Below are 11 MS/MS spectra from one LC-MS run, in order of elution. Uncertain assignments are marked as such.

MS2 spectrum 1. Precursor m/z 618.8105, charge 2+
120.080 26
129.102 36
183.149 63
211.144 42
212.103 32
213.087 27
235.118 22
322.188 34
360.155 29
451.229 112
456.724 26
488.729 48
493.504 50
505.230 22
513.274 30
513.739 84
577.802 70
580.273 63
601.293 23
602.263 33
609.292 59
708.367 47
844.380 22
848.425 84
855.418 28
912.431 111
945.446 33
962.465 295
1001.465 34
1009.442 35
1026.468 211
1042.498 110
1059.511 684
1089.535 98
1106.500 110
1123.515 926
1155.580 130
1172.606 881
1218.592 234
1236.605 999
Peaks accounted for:
m/z 322.188: y2 +RF
m/z 451.229: y3 +E
m/z 580.273: y4 +E
m/z 708.367: y5 +K
m/z 912.431: y7 +GM(ox)
m/z 1026.468: y8 +N
m/z 513.739: y8^2+
m/z 1123.515: y9 +P
m/z 211.144: b2 +LP
m/z 848.425: y7-CH4SO
m/z 962.465: y8-CH4SO
m/z 1009.442: y8-NH3
m/z 505.230: y8-NH3^2+
m/z 1106.500: y9-NH3
m/z 183.149: a2
m/z 1236.605: precursor
m/z 120.080: imm. F
Leading candidate: LPNGM(ox)KEERF
Chance of being right: 0.99
Share of listed intensity explained: 54%
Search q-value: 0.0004
Protein's organism: Homo sapiens

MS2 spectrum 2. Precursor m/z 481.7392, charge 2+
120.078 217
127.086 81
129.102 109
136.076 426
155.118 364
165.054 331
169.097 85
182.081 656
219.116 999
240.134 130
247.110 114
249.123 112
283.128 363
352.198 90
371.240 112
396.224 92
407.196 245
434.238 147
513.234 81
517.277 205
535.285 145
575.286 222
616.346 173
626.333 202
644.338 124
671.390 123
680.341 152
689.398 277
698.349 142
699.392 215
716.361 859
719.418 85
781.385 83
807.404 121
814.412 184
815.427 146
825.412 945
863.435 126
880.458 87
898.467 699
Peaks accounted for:
m/z 182.081: y1 +Y
m/z 283.128: y2 +T
m/z 716.361: y6
m/z 815.427: y7 +V
m/z 247.110: b2 +M(ox)V
m/z 680.341: b6
m/z 781.385: b7 +T
m/z 513.234: y4-H2O
m/z 698.349: y6-H2O
m/z 240.134: b3-CH4SO
m/z 616.346: b6-CH4SO
m/z 219.116: a2
m/z 249.123: TF internal
m/z 434.238: GKTF internal
m/z 136.076: imm. Y
Leading candidate: M(ox)VGKTFTY
Chance of being right: 0.99
Share of listed intensity explained: 46%
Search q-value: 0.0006
Protein's organism: Homo sapiens

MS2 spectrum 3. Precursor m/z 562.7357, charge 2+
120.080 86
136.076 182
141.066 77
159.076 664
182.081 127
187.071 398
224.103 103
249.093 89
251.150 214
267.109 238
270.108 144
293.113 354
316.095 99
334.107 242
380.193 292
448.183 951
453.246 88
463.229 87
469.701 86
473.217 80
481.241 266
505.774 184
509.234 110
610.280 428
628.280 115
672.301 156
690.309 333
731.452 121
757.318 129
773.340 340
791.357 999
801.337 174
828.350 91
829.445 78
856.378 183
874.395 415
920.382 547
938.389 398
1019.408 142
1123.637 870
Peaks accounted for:
m/z 182.081: y1 +Y
m/z 448.183: y3 +HE
m/z 690.309: y5 +EI
m/z 791.357: y6 +T
m/z 938.389: y7 +M(ox)
m/z 469.701: y7^2+
m/z 187.071: b2 +DA
m/z 334.107: b3 +M(ox)
m/z 293.113: y2-H2O
m/z 672.301: y5-H2O
m/z 773.340: y6-H2O
m/z 874.395: y7-CH4SO
m/z 920.382: y7-H2O
m/z 270.108: b3-CH4SO
m/z 316.095: b3-H2O
m/z 159.076: a2
m/z 251.150: IH internal
m/z 267.109: HE internal
m/z 380.193: EIH internal
m/z 481.241: TEIH internal
m/z 509.234: EIHE internal
m/z 136.076: imm. Y
Leading candidate: DAM(ox)TEIHEY
Chance of being right: 0.99
Share of listed intensity explained: 71%
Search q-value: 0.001
Protein's organism: Homo sapiens

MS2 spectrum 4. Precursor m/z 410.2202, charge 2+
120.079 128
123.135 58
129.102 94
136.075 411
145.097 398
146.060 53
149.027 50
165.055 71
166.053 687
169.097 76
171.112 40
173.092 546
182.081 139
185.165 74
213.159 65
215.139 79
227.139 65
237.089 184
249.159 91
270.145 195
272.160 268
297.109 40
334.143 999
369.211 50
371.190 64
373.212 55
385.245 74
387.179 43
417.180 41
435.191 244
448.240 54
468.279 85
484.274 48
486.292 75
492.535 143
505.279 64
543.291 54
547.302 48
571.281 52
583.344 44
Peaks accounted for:
m/z 166.053: y1 +M(ox)
m/z 237.089: y2 +A
m/z 334.143: y3 +P
m/z 435.191: y4 +T
m/z 173.092: b2 +TA
m/z 272.160: b3 +V
m/z 385.245: b4 +I
m/z 486.292: b5 +T
m/z 583.344: b6 +P
m/z 270.145: y3-CH4SO
m/z 371.190: y4-CH4SO
m/z 417.180: y4-H2O
m/z 484.274: y5-CH4SO
m/z 468.279: b5-H2O
m/z 145.097: a2
m/z 169.097: PA internal
m/z 171.112: AV internal
m/z 185.165: VI-CO internal
m/z 213.159: VI internal
m/z 215.139: IT internal
Leading candidate: TAVITPAM(ox)
Chance of being right: 0.95
Share of listed intensity explained: 71%
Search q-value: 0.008
Protein's organism: Homo sapiens

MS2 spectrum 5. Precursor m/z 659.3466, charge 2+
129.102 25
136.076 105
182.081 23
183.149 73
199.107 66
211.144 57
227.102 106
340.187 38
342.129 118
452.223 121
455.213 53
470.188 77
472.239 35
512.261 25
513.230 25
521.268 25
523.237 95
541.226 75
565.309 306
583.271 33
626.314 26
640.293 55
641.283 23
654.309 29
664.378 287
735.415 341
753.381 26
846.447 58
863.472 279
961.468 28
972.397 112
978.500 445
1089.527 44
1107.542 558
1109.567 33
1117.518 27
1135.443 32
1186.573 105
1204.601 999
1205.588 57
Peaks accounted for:
m/z 182.081: y1 +Y
m/z 452.223: y3 +NR
m/z 565.309: y4 +I
m/z 664.378: y5 +V
m/z 735.415: y6 +A
m/z 863.472: y7 +Q
m/z 978.500: y8 +D
m/z 1107.542: y9 +E
m/z 1204.601: y10 +P
m/z 211.144: b2 +LP
m/z 340.187: b3 +E
m/z 455.213: b4 +D
m/z 583.271: b5 +Q
m/z 654.309: b6 +A
m/z 753.381: b7 +V
m/z 846.447: y7-NH3
m/z 961.468: y8-NH3
m/z 1089.527: y9-H2O
m/z 183.149: a2
m/z 626.314: a6
m/z 199.107: PE-CO internal
m/z 227.102: PE internal
m/z 342.129: PED internal
m/z 470.188: PEDQ internal
m/z 541.226: PEDQA internal
m/z 640.293: PEDQAV internal
m/z 136.076: imm. Y
Leading candidate: LPEDQAVINRY
Chance of being right: 0.99
Share of listed intensity explained: 88%
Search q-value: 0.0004
Protein's organism: Homo sapiens

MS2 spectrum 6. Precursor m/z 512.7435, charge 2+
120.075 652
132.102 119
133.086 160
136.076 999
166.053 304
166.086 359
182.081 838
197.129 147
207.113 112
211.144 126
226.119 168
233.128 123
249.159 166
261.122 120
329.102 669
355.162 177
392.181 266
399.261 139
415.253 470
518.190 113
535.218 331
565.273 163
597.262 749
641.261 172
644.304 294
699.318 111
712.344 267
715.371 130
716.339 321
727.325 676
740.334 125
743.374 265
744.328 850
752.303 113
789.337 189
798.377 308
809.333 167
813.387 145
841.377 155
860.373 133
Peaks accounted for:
m/z 182.081: y1 +Y
m/z 597.262: b6
m/z 744.328: b7 +F
m/z 716.339: a7
m/z 355.162: PQE internal
m/z 136.076: imm. Y
Leading candidate: APQEGNFVY
Chance of being right: 0.75
Close rivals: SSGHVEFVY (prob. 0.05)

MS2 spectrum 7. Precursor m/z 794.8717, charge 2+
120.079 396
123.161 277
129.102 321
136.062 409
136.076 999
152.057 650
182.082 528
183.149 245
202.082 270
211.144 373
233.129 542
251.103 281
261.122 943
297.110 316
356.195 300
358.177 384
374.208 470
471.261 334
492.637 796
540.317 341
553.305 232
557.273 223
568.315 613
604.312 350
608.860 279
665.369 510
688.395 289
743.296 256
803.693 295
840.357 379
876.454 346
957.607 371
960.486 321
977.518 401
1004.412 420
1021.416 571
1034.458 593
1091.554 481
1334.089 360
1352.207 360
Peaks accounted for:
m/z 182.082: y1 +Y
m/z 297.110: y2 +D
m/z 1021.416: y10
m/z 261.122: b2 +YP
m/z 374.208: b3 +L
m/z 471.261: b4 +P
m/z 568.315: b5 +P
m/z 665.369: b6 +P
m/z 876.454: b9 +PGG
m/z 977.518: b10 +T
m/z 1091.554: b11 +N
m/z 1004.412: y10-NH3
m/z 356.195: b3-H2O
m/z 233.129: a2
m/z 540.317: a5
m/z 183.149: PL-CO internal
m/z 202.082: NS internal
m/z 211.144: PL internal
m/z 136.076: imm. Y
Leading candidate: YPLPPPPGGTNSNDY
Chance of being right: 0.99
Share of listed intensity explained: 54%
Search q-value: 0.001
Protein's organism: Homo sapiens

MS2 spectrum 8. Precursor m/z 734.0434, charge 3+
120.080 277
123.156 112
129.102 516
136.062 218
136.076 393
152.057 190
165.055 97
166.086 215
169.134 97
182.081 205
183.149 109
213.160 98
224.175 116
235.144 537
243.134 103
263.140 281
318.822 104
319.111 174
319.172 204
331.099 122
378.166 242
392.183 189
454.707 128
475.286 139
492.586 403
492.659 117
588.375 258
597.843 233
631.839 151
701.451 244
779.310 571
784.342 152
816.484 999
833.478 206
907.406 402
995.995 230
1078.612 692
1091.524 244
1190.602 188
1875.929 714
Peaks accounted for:
m/z 319.172: y3 +SGR
m/z 779.310: y7
m/z 907.406: y8 +K
m/z 1091.524: y10 +AL
m/z 1190.602: y11 +V
m/z 1875.929: y17
m/z 784.342: b7
m/z 183.149: a2
Leading candidate: IPNTDDQIIVALKSEEDSGR
Chance of being right: 0.90
Share of listed intensity explained: 24%
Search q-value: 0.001
Protein's organism: Homo sapiens

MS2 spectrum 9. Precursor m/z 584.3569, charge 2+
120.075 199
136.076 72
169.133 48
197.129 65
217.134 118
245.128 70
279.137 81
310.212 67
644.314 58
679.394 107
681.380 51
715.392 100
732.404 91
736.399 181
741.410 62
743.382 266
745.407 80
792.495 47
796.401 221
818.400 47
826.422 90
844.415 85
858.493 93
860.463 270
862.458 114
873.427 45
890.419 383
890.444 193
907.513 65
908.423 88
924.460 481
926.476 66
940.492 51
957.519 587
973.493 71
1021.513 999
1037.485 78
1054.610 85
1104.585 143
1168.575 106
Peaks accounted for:
m/z 745.407: y7
m/z 858.493: y8 +I
m/z 1054.610: y10 +PV
m/z 310.212: b3 +IPV
Leading candidate: IPVILDGKDVV
Chance of being right: 0.75
Close rivals: IPVIKEGILDA (prob. 0.10)
Looks chimeric with: FPQDRVFM(ox)L/2 at m/z 584.80, with b2 245.128, y2 279.137, b5 644.314, y5 681.380, b6 743.382, y6 796.401, y7 924.460, y8 1021.513, b8 1037.485

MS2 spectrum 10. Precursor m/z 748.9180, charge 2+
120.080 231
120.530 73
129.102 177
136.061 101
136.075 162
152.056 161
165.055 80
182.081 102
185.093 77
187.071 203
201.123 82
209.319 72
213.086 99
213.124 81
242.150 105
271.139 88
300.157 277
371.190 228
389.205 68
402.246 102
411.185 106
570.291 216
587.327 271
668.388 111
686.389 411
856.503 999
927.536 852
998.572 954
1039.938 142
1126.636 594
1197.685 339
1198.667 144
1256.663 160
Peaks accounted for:
m/z 402.246: y4
m/z 587.327: y6 +NA
m/z 686.389: y7 +V
m/z 856.503: y9 +GL
m/z 927.536: y10 +A
m/z 998.572: y11 +A
m/z 1126.636: y12 +Q
m/z 1197.685: y13 +A
m/z 187.071: b2 +DA
m/z 300.157: b3 +L
m/z 371.190: b4 +A
m/z 570.291: b6 +QA
m/z 242.150: AGL internal
m/z 271.139: AQA internal
Leading candidate: DALAQAAGLVNAGRIG
Chance of being right: 0.99
Share of listed intensity explained: 72%
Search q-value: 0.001
Protein's organism: Homo sapiens

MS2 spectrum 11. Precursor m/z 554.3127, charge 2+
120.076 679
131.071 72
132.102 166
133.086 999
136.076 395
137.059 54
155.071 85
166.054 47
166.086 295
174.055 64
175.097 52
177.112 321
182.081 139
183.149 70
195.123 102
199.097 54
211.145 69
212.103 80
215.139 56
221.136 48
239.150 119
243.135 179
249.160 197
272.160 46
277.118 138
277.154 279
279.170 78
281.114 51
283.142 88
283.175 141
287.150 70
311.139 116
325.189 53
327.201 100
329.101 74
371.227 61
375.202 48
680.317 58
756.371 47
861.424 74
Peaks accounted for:
m/z 182.081: y1 +Y
m/z 136.076: imm. Y
Leading candidate: SPILGPLFTY
Chance of being right: 0.60

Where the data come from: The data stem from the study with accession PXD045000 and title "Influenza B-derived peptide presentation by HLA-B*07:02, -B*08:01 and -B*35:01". This sample is of Homo sapiens origin. Sample details: strain: C1R.B*35:01; material: B-lymphoblastoid cells; genotype: transfected with HLA-B*35:01; treatment: uninfected; extract: HLA class I peptides immunopurified with W6/32 antibody; fraction: pool 5. Enzyme: none (no digestion step). The instrument used was Q Exactive.